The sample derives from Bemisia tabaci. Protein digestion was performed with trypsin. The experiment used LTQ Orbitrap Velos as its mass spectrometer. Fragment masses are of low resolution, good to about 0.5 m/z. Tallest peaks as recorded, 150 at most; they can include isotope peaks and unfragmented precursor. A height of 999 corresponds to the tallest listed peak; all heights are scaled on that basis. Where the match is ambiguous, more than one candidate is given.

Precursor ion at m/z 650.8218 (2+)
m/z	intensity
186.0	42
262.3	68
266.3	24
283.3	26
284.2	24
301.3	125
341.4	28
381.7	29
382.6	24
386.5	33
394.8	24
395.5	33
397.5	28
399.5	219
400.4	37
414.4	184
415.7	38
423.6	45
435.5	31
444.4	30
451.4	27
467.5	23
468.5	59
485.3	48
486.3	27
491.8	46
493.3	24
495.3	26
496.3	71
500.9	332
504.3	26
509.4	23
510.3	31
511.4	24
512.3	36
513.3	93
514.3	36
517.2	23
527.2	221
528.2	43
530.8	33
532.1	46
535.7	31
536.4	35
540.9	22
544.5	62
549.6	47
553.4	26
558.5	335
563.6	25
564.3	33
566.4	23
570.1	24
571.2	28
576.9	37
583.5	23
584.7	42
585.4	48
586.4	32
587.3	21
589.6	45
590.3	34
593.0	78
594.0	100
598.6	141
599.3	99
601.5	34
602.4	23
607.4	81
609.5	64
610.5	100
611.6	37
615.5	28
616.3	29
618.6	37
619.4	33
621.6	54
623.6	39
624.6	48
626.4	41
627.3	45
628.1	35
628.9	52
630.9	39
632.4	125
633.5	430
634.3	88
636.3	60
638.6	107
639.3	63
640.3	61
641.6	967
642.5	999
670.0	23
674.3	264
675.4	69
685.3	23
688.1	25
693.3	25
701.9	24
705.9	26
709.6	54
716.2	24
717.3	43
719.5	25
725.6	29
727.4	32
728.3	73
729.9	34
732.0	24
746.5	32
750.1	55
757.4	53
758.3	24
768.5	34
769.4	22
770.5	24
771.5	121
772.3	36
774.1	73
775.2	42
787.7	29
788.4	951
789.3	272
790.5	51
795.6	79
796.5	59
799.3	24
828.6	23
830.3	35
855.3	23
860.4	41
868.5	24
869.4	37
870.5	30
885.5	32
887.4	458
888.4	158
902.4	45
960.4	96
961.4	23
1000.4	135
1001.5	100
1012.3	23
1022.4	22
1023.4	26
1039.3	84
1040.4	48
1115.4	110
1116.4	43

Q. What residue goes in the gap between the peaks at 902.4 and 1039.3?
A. The separation is 136.9, consistent with histidine (H) at residue mass 137.1.

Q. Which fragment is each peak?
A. y2 +SR at 262.3, y3 +H at 399.5, y4 +Q at 527.2, y5 +F at 674.3, y6 +N at 788.4, y7 +V at 887.4, y8 +L at 1000.4, y8++ at 500.9, y9 +D at 1115.4, y9++ at 558.5, y10++ +A at 594.0, b2 +NA at 186.0, b3 +D at 301.3, b5 +LV at 513.3, b6 +N at 627.3, b8 +FQ at 902.4, b9 +H at 1039.3, b5-H2O at 495.3, a6 at 599.3, precursor-H2O++ at 641.6, y3 M+1 at 400.4, b5 M+1 at 514.3, y4 M+1 at 528.2, y5 M+1 at 675.4, y6 M+1 at 789.3, y7 M+1 at 888.4, y8 M+1 at 1001.5, b9 M+1 at 1040.4, y9 M+1 at 1116.4

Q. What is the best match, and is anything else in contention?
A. NADLVNFQHSR (prob. 99%)